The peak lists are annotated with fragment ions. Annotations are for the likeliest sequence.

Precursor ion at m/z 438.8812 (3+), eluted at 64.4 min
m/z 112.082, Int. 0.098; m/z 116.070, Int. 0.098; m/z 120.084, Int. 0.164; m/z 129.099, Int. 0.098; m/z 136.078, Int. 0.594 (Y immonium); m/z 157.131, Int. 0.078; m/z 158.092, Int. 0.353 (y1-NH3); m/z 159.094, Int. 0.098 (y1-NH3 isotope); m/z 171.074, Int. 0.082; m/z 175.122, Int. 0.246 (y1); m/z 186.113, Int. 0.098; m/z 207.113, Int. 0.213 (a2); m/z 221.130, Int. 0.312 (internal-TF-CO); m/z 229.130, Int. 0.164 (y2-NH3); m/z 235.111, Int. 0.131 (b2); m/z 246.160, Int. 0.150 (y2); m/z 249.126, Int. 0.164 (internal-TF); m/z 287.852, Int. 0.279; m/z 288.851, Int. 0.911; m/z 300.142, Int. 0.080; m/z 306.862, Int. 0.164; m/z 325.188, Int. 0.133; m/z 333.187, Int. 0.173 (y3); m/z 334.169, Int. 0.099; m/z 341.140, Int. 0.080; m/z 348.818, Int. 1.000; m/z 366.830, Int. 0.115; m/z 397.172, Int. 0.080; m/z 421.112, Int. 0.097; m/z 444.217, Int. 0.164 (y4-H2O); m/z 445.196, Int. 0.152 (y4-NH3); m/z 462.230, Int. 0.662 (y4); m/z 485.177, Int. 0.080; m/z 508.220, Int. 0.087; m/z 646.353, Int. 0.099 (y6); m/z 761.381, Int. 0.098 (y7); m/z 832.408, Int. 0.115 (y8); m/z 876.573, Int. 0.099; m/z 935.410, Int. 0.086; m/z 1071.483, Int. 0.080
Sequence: AYTFADAIESAR
Confidence: 0.99
Chemical formula: C58H87N15O20
Calculated monoisotopic mass: 1313.6252 Da
Mass error: -2.6 ppm
Organism: Corynebacterium glutamicum
Measured neutral mass: 1313.622 Da

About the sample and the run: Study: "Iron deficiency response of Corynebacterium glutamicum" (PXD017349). The biological material was derived from Corynebacterium glutamicum ATCC 13032. Enzyme used for proteolysis: trypsin. Instrument | TripleTOF 6600.